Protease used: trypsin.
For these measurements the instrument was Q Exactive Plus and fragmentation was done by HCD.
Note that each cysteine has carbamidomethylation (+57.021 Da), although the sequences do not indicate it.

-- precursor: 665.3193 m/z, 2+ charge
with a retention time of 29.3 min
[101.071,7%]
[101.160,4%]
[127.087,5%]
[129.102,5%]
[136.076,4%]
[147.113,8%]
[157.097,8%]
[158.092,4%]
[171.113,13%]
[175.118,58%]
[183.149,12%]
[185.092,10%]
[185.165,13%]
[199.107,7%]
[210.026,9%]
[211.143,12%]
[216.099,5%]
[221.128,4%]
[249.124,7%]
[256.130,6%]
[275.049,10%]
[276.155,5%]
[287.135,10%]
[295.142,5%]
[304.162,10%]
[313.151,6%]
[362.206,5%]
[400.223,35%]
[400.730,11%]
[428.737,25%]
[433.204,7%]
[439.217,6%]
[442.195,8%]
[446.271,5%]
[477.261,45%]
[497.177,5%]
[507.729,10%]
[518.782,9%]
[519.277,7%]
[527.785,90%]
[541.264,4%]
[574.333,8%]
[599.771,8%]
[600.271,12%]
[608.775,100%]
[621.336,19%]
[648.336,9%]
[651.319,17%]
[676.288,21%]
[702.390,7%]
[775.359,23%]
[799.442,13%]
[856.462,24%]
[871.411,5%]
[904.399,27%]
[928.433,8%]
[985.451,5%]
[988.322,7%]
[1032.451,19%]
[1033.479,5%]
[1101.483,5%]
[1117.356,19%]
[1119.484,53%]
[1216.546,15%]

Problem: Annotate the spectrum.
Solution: imm Q (101.071) | internal PS-CO (157.097) | y1-NH3+ (158.092) | y1+ (175.118) | a2+ (183.149) | internal PS (185.092) | b2+ (211.143) | internal SQ (216.099) | y2-NH3+ (287.135) | y2+ (304.162) | internal PSQ (313.151) | y3+ (433.204) | internal PSQE (442.195) | y8-H2O++ (507.729) | internal PSQEV (541.264) | y10-H2O++ (599.771) | y10-NH3++ (600.271) | y10++ (608.775) | y5+ (676.288) | y6+ (775.359) | y7+ (904.399) | y8+ (1032.451) | y9-H2O+ (1101.483) | y9+ (1119.484) | y10+ (1216.546)

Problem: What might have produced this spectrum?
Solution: IPSQEVNEEER
Confidence: firm

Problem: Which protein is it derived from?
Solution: RCK N-terminal domain-containing protein (MARPO_0055s0072, A0A2R6WVD4), residues 703 to 713.